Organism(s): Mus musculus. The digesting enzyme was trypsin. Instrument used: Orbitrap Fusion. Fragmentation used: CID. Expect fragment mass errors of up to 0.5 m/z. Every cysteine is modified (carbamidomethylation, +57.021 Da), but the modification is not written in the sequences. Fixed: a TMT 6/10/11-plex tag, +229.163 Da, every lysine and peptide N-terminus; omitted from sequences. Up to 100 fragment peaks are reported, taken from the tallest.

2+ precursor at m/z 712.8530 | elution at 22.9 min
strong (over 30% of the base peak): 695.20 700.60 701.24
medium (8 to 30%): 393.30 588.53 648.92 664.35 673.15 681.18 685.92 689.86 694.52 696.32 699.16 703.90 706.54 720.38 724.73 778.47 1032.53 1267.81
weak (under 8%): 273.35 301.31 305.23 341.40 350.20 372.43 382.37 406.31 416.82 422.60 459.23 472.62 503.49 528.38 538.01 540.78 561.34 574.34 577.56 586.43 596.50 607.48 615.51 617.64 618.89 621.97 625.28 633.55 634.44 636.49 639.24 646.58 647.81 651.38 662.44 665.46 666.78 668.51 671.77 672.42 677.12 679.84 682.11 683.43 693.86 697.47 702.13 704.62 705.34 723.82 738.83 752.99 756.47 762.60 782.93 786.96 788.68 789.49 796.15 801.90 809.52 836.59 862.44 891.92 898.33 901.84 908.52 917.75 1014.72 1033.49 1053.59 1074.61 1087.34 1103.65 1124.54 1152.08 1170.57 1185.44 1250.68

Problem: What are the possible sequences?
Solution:
1) AASENSQDAFR (99%)

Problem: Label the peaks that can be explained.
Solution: a(1) 273.35 | b(1) 301.31 | y(2)-NH3 305.23 | b(2) 372.43 | y(3) 393.30 | b(4) 588.53 | y(5) 636.49 | precursor-H2O++ 703.90 | y(6)-NH3 706.54 | b(8) 1032.53 | b(8) 13C 1033.49 | y(9) 1053.59 | b(9) 1103.65 | y(10) 1124.54 | b(10) 1250.68

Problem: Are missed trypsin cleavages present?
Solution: Missed sites: 0.

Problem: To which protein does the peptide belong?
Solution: DNA-binding protein Ikaros (Ikzf1, Q03267), residues 435 to 445.

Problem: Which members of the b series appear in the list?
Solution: b1, b2, b4, b8, b9 and b10.

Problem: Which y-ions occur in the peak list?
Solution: y3, y5, y9 and y10.